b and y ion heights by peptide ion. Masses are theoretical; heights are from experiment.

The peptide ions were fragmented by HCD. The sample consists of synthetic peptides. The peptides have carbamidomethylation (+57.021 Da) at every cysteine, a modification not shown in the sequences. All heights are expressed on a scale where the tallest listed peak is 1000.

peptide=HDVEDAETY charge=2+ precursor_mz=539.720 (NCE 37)
182.08 (1000) <y1>, 241.11 (5) <b4(2+)>, 253.09 (809) <b2>, 283.13 (522) <y2>
298.62 (8) <b5(2+)>, 352.16 (349) <b3>, 449.18 (16) <b8(2+)>, 481.20 (286) <b4>
596.23 (616) <b5>, 667.27 (505) <b6>, 796.31 (285) <b7>, 897.36 (23) <b8>

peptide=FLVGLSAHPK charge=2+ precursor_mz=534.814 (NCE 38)
147.11 (470) <y1>, 244.17 (1000) <y2>, 261.16 (875) <b2>, 355.20 (26) <y7(2+)>
360.23 (26) <b3>, 381.22 (272) <y3>, 417.25 (56) <b4>, 452.26 (185) <y4>
539.29 (255) <y5>, 652.38 (130) <y6>, 709.40 (743) <y7>, 808.47 (655) <y8>
921.55 (46) <y9>

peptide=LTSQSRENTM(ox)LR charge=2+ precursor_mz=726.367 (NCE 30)
175.12 (1000) <y1>, 215.14 (217) <b2>, 536.29 (121) <y4>, 619.30 (149) <y10(2+)>
650.33 (197) <y5>, 673.36 (904) <b6>, 779.37 (191) <y6>, 802.41 (195) <b7>
916.45 (167) <b8>, 1017.50 (132) <b9>, 1164.53 (156) <b10>, 1277.62 (503) <b11>

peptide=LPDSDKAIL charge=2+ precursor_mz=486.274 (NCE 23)
132.10 (80) <y1>, 211.14 (60) <b2>, 245.19 (24) <y2>, 326.17 (15) <b3>
364.18 (52) <b7(2+)>, 381.21 (2) <y7(2+)>, 413.20 (5) <b4>, 420.73 (186) <b8(2+)>
429.73 (1000) <y8(2+)>, 444.32 (6) <y4>, 528.23 (6) <b5>, 559.34 (9) <y5>
646.38 (29) <y6>, 656.33 (18) <b6>, 727.36 (78) <b7>, 761.40 (111) <y7>
840.45 (81) <b8>, 858.46 (108) <y8>

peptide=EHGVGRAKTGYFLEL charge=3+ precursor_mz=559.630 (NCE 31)
132.10 (998) <y1>, 261.14 (173) <y2>, 267.11 (1000) <b2>, 324.13 (167) <b3>
374.23 (56) <y3>, 423.20 (125) <b4>, 468.75 (42) <b9(2+)>, 497.26 (28) <b10(2+)>
578.80 (101) <b11(2+)>, 636.32 (25) <b6>, 652.33 (528) <b12(2+)>, 705.89 (287) <y13(2+)>
707.36 (56) <b7>, 708.87 (670) <b13(2+)>, 773.39 (436) <b14(2+)>

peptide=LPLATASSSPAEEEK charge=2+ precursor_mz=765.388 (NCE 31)
147.11 (216) <y1>, 211.14 (1000) <b2>, 276.16 (182) <y2>, 324.23 (375) <b3>
395.27 (349) <b4>, 405.20 (184) <y3>, 496.31 (90) <b5>, 534.24 (201) <y4>
567.35 (67) <b6>, 702.33 (608) <y6>, 708.85 (620) <y14(2+)>, 789.36 (247) <y7>
876.39 (327) <y8>, 963.43 (818) <y9>, 1034.46 (533) <y10>, 1135.51 (974) <y11>
1206.55 (790) <y12>, 1319.63 (452) <y13>, 1416.69 (72) <y14>